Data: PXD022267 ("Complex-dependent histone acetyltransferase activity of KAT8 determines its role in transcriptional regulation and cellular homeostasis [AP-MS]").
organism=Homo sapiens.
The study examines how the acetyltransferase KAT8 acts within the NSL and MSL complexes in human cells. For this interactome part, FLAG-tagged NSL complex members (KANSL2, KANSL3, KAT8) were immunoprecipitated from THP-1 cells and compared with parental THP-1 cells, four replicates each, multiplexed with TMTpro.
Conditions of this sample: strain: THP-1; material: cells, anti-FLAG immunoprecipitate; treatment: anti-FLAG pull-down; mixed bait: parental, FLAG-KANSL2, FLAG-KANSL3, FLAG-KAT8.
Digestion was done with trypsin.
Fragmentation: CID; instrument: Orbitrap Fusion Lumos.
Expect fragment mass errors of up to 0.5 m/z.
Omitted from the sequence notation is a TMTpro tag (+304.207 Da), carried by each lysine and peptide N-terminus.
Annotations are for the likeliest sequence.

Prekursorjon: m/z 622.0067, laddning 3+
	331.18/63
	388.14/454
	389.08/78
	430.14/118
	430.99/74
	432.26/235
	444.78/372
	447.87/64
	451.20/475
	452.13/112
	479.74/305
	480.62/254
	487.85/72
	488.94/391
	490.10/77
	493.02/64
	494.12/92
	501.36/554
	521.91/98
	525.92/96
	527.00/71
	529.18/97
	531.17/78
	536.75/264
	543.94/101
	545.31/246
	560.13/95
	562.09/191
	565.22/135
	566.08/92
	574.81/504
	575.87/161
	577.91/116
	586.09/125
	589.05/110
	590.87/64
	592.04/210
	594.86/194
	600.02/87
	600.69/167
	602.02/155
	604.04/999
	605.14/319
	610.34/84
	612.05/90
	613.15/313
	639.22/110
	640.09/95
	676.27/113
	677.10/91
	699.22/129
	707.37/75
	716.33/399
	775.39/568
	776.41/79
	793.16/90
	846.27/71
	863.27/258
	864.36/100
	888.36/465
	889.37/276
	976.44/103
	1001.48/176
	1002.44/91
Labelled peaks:
y1 +K	451.20
y2 +N	565.22
y3 +C(+47.98)	716.33
y4 +M(+15.99)	863.27
y4++	432.26
y5 +L	976.44
y5++	488.94
y6++ +L	545.31
y7++ +V	594.86
b3 +ELE	676.27
b4 +V	775.39
b5 +L	888.36
b5++	444.78
b6 +L	1001.48
b6++	501.36
b7++ +M(+15.99)	574.81
y3-NH3	699.22
y4-NH3	846.27
b2-H2O	529.18
y1 iso1	452.13
b4 iso1	776.41
y4 iso1	864.36
b5 iso1	889.37
b6 iso1	1002.44
Possible peptides:
1. ELEVLLM(+15.99)C(+47.98)NK	0.90
Modifications: oxidation on M7 and trioxidation on C8
Formula: C67[13C]14H140N14[15N]4O26S2
Theoretical neutral mass: 1862.9979 Da
Mass error: +0.2 ppm
Intensity explained: 50%
Backbone bonds with an ion: 7 of 9
Protein: Large ribosomal subunit protein eL32 (RPL32, P62910)
Species: Homo sapiens